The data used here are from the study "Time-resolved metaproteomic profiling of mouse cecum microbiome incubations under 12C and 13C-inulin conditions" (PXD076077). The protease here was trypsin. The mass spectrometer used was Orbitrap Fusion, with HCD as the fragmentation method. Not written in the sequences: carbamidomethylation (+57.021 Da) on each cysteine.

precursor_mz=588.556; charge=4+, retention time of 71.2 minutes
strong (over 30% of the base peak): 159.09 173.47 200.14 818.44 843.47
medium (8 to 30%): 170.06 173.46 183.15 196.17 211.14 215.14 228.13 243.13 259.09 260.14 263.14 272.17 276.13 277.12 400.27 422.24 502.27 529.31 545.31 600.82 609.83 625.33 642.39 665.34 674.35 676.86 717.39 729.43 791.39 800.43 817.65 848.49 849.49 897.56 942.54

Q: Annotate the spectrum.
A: {"272.17": "y2", "400.27": "y3", "529.31": "y4", "642.39": "y5", "729.43": "y6", "843.47": "y7", "422.24": "y7++", "942.54": "y8", "545.31": "y9++", "609.83": "y10++", "674.35": "y11++", "228.13": "b2", "717.39": "b6", "818.44": "b7", "600.82": "y10-H2O++", "665.34": "y11-H2O++", "800.43": "b7-H2O", "200.14": "a2", "215.14": "int. LE-CO", "243.13": "int. LE", "259.09": "int. EE", "277.12": "int. EF", "159.09": "imm(W)"}

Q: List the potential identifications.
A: NLKPTYTWEEFVNSLEKPR
Confidence: 99%
Alternatives: nothing close